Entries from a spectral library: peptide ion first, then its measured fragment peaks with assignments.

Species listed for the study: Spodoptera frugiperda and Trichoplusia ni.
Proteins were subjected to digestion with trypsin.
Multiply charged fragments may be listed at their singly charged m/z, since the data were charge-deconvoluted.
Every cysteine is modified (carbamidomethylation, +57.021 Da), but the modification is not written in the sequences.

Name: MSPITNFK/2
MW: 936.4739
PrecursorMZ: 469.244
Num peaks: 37
120.080 2 imm. F
125.521 1
129.102 6 y1-H2O
130.086 3 y1-NH3
134.377 1
143.082 2
146.064 12
147.113 7 y1
157.097 2
170.628 1
171.076 2
173.129 5
183.150 11 PI-CO internal
191.085 22 a2
201.123 2
211.144 5 PI internal
216.099 3 TN internal
218.916 1
219.079 10 b2
226.082 1
294.182 6 y2
351.203 5 y6-H2O(2+)
363.170 3 TNF internal
408.226 6 y3
426.233 2 PITN internal
466.031 2
509.272 36 y4
573.308 4 PITNF internal
622.357 20 y5
672.388 2
706.822 2
719.409 100 y6
736.403 6
737.378 3
777.137 1
806.443 18 y7
823.422 7
ID confidence: 0.99

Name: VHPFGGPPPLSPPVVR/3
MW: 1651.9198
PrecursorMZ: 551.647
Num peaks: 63
120.080 2 imm. F
129.102 4
136.075 1
147.113 3
157.096 2 SP-CO internal
157.133 1
166.060 5
175.119 6 y1
183.149 2 PL-CO internal
185.093 2 SP internal
195.113 1 PP internal
209.139 2 a2
211.144 1 PL internal
217.134 1 PF-CO internal
219.148 1
220.107 5
235.658 1 y4(2+)
237.136 16 b2
245.129 2 PF internal
322.186 6
325.148 1
340.589 1
359.170 7 PFGG internal
381.212 2 SPPV internal
416.289 1
429.233 2
432.767 1 y8(2+)
456.224 2 PFGGP internal
470.309 22 y4
516.307 1
529.823 4 y10(2+)
553.350 2
555.296 1
567.364 62 y5
572.327 1
595.299 100 b6
654.395 49 y6
668.372 4
692.351 56 b7
748.403 3
757.399 4
767.480 23 y7
772.416 1
781.460 7
789.404 24 b8
789.413 2
839.372 1
846.521 4 y8-H2O
850.446 2
857.446 1
864.343 2
864.532 63 y8
866.528 1
886.460 6 b9
893.478 4
918.517 29
918.527 2
961.585 29 y9
999.534 4 b10
1006.558 4
1068.555 2 b11-H2O
1086.570 1 b11
1102.643 22
ID confidence: 0.99

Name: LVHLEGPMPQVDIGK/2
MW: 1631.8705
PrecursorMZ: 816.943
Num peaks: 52
129.102 4 y1-H2O
147.112 5 y1
155.081 4
166.785 3
175.119 5
178.208 11
185.165 15 a2
192.361 3
204.134 8 y2
212.103 6
213.160 28 b2
221.104 7
227.101 4
237.134 3
249.098 46
251.151 6
269.106 7
317.219 5 y3
332.209 4 b3-H2O
342.202 21
350.219 30 b3
355.072 5
362.183 17
432.244 6 y4
434.238 4
440.214 13 PQVD internal
463.304 5 b4
574.392 4
596.289 4
617.303 5
649.371 7 b6
664.320 4
710.868 14 y13(2+)
756.428 20 y7
801.424 8
877.457 7 b8
984.511 6 y9
1017.497 17
1025.442 7
1041.535 22 y10
1152.560 5 y11-H2O
1170.574 16 y11
1173.594 6
1174.570 4
1190.568 47
1192.585 13
1270.638 100
1283.656 13 y12
1349.583 5
1365.662 7
1401.128 4
1496.707 5
ID confidence: 0.99

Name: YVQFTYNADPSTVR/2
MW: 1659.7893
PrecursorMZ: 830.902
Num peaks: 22
126.869 3
136.076 19 imm. Y
139.176 3
142.866 3
147.413 19
169.911 4
175.120 4 y1
235.144 25 a2
236.001 4
248.139 4 QF-CO internal
263.140 14 b2
276.135 7 QF internal
391.199 17 b3
559.320 100 y5
587.698 4
674.348 8 y6
745.390 8 y7
859.430 9 y8
1022.488 36 y9
1123.540 46 y10
1270.604 57 y11
1399.663 6
ID confidence: 0.99

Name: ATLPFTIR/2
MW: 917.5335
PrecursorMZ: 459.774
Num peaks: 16
145.097 3 a2
155.082 4 b2-H2O
173.092 4 b2
175.119 3 y1
187.144 2
217.134 3 PF-CO internal
245.129 2 PF internal
268.166 6 b3-H2O
346.176 2 PFT internal
389.251 7 y3
536.319 13 y4
589.344 1
615.362 2 y5-H2O
616.347 3 y5-NH3
633.372 100 y5
746.456 12 y6
ID confidence: 0.99